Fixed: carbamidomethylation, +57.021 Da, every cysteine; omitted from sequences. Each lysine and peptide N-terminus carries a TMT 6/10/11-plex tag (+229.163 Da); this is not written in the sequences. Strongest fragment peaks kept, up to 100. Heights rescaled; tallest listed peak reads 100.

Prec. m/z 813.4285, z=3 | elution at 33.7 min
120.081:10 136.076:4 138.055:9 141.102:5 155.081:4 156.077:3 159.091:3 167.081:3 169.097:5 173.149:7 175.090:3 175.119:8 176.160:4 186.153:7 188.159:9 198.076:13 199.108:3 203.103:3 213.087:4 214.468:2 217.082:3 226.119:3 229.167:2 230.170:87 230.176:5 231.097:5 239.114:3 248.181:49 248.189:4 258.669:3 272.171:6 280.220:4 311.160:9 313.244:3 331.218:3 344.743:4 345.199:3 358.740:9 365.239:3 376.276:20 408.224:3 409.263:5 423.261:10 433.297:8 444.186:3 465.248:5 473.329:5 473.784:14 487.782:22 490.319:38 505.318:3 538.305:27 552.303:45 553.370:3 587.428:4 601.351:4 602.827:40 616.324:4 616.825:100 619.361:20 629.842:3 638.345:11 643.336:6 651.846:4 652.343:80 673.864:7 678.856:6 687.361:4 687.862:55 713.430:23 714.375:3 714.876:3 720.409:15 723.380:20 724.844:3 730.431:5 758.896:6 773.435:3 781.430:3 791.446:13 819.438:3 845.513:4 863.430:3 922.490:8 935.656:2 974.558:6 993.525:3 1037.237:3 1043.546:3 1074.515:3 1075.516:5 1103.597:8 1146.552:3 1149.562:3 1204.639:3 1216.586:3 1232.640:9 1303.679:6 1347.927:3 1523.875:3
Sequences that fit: {"KEEEEEAAAAMATEGGK": "almost certain, 99%"}
Modified residues: only the fixed ones; Monoisotopic mass: 2437.2615 Da; Precursor error: +0.9 ppm; Intensity explained: 60%; Backbone bonds with an ion: 16 of 16; Source protein: RCG21090 (Sp4, F7FMI9); Organism: Rattus norvegicus; Residues the ladder does not order: none
Peak assignments: y(1) (376.276), y(2) (433.297), y(3) (490.319), y(4) (619.361), y(5) (720.409), y(6) (791.446), y(7) (922.490), y(8) (993.525), b(1) (587.428), b(2)^2 (358.740), b(3) (845.513), b(3)^2 (423.261), b(4) (974.558), b(4)^2 (487.782), b(5) (1103.597), b(5)^2 (552.303), b(6) (1232.640), b(6)^2 (616.825), b(7) (1303.679), b(7)^2 (652.343), b(8)^2 (687.862), b(9)^2 (723.380), b(10)^2 (758.896), y(4)-H2O (601.351), y(6)-H2O (773.435), b(7)-H2O^2 (643.336), b(8)-H2O^2 (678.856), b(9)-H2O^2 (714.375), internal TE-CO (203.103), internal TE-H2O (213.087), internal TE (231.097), intact tag (230.170), b(9)-H2O^2 isotope (714.876)

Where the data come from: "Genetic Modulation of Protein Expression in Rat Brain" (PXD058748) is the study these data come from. The sample was taken from Rattus norvegicus. Sample details: material: whole brain. Proteolysis: trypsin. Instrument: Orbitrap Fusion (fragmentation by HCD).